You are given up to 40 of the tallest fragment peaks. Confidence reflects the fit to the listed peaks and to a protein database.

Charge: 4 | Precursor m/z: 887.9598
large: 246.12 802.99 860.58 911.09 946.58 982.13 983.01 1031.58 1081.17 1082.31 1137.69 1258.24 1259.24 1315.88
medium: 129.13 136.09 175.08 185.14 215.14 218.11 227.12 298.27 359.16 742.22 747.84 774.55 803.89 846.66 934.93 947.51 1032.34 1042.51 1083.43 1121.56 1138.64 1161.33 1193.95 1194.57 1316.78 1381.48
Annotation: 175.08 (y1+) | 215.14 (y2-NH3+) | 218.11 (a2+) | 246.12 (b2+) | 359.16 (b3+) | 774.55 (y13++) | 802.99 (y14++) | 860.58 (y15++) | 911.09 (y16++) | 946.58 (y17++) | 982.13 (y18++) | 1031.58 (y19++) | 1081.17 (y20++) | 1137.69 (y21++) | 1161.33 (b12+) | 1194.57 (y22++) | 1258.24 (y24++) | 1315.88 (y25++) | 1381.48 (y26++)
Plausible peptides: {"NMITGAAQMDGAILVVAATDGPMPQTREHILLGR selected as M+1": "probable"}
Chemical formula: C151H255N45O47S3; Monoisotopic mass: 3546.8109 Da; Measured neutral mass: 3547.810 Da (M+1 peak)

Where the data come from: Peptides were produced with trypsin as the protease. Acquired on Orbitrap Fusion with HCD. Low-resolution MS/MS; allow 0.5 m/z on fragment masses.